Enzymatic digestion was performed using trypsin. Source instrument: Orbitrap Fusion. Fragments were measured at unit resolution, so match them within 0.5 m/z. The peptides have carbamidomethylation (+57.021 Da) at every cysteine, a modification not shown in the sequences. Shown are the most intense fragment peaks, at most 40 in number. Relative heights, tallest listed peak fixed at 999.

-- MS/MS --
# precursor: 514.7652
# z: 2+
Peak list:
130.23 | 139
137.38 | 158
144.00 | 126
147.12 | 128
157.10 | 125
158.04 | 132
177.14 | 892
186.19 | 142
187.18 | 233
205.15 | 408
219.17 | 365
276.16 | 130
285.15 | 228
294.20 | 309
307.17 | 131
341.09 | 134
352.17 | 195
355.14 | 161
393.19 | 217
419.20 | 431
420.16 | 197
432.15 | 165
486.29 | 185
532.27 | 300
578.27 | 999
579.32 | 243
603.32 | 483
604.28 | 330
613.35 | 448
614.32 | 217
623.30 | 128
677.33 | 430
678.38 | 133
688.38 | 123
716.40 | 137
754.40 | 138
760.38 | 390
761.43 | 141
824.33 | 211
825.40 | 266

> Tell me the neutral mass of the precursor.
1027.516 Da, calculated as (m/z − 1.00728) × 2.

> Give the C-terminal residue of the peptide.
The residue is lysine (K).

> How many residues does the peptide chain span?
9 residues in total.

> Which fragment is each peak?
147.12: y1
177.14: a2
205.15: b2
276.16: y2-H2O
294.20: y2
352.17: b3
393.19: y3
486.29: y8^2
578.27: y5
579.32: y5+i
677.33: y6
678.38: y6+i
824.33: y7

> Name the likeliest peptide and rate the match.
GFFVGQVM[Oxidation]K
Estimated confidence: very high

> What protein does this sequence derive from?
Aspartyl/glutamyl-tRNA(Asn/Gln) amidotransferase subunit B (gatB, Q10XY9), residues 465 to 473.

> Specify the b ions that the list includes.
b2 and b3.